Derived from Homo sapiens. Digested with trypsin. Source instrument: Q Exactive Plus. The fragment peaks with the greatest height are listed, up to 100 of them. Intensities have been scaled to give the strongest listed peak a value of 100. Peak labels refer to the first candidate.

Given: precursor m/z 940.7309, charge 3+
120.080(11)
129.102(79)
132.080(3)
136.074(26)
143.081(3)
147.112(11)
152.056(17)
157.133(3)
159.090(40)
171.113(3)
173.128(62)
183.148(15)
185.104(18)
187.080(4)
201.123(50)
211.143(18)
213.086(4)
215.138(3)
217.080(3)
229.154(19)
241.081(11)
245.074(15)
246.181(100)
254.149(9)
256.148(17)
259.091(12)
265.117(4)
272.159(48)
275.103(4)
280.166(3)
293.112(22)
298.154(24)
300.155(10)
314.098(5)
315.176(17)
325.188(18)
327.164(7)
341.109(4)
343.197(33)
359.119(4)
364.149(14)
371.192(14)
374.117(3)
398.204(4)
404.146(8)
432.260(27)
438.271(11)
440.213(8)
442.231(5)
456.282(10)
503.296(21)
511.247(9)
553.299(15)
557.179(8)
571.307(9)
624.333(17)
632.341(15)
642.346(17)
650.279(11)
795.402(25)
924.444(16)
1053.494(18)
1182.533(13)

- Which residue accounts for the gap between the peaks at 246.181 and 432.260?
  The difference is 186.079, which corresponds to tryptophan (W), residue mass 186.079.

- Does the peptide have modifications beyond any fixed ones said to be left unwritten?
  Yes. What should be reported: phosphorylation on T10.

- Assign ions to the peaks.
  246.181 y2
173.128 a2
201.123 b2
272.159 b3
159.090 immonium W
343.197 b4
432.260 y3
136.074 immonium Y
795.402 y6
293.112 EY internal
503.296 y4
229.154 y2-NH3
325.188 b4-H2O
1053.494 y8
642.346 b7
624.333 b7-H2O
924.444 y7
632.341 y5
553.299 b6-H2O
371.192 AALD internal
364.149 YEA internal
1182.533 y9
259.091 EE internal
438.271 b5-H2O
241.081 EE-H2O internal
300.155 ALD internal
456.282 b5
571.307 b6
254.149 b3-H2O
398.204 y6^2
359.119 DEN internal
265.117 EY-CO internal
341.109 DEN-H2O internal
275.103 EY-H2O internal
143.081 AA internal
374.117 DEE internal

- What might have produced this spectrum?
  SLAALDALNT[Phospho]DDENDEEEYEAWKV, 99%

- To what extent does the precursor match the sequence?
  Calculation gives m/z 940.7306, hence an error of +0.4 ppm.

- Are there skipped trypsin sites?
  Yes; the enzyme missed 1, after K23.

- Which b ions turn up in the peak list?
  b2, b3, b4, b5, b6 and b7.

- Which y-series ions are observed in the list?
  y2, y3, y4, y5, y6, y7, y8 and y9.